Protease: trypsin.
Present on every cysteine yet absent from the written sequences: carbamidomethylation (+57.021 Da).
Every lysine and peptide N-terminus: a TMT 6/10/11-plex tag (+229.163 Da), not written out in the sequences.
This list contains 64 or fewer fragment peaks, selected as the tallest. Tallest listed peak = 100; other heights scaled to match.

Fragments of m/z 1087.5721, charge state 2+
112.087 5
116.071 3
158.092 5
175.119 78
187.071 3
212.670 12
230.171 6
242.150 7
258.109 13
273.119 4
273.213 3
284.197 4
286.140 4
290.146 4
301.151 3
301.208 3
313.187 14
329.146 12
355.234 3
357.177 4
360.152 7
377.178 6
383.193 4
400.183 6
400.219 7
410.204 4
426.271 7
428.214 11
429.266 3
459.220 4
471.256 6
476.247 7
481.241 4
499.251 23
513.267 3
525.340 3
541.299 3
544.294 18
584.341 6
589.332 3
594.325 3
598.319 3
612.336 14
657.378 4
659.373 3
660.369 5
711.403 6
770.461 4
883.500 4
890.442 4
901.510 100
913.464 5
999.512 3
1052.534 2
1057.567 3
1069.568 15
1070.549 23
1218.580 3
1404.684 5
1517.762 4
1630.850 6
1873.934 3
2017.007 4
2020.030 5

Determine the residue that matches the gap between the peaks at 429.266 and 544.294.
A residue mass of 115.027, that of aspartate (D), matches the observed gap of 115.028.

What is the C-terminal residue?
R, arginine.

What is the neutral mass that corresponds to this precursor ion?
Using (m/z − 1.00728) × 2, the mass is 2173.130 Da.

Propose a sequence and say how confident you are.
AGADIISVQAEACPHLHR [99%]

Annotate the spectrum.
| m/z | ion |
|---|---|
| 112.087 | imm R-NH3 |
| 158.092 | y1-NH3 |
| 175.119 | y1 |
| 230.171 | tag ion |
| 273.213 | a1 |
| 301.208 | b1 |
| 329.146 | int QAE |
| 357.177 | int GADI |
| 400.183 | int QAEA |
| 428.214 | int VQAE |
| 429.266 | b3 |
| 544.294 | b4 |
| 657.378 | b5 |
| 659.373 | y5 |
| 770.461 | b6 |
| 890.442 | y7 |
| 1218.580 | y10 |
| 1404.684 | y12 |
| 1517.762 | y13 |
| 1630.850 | y14 |
| 1873.934 | y17 |

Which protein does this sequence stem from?
Ribulose-phosphate 3-epimerase (rpe, Q31QN3), residues 105 to 122; it is shared, with other genes numbering 1.

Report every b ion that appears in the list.
b1, b3, b4, b5 and b6.

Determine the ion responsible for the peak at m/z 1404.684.
For m/z 1404.684, the assignment is y12: the last 12 residues (SVQAEACPHLHR), charge 1+.

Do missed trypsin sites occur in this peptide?
The peptide contains none.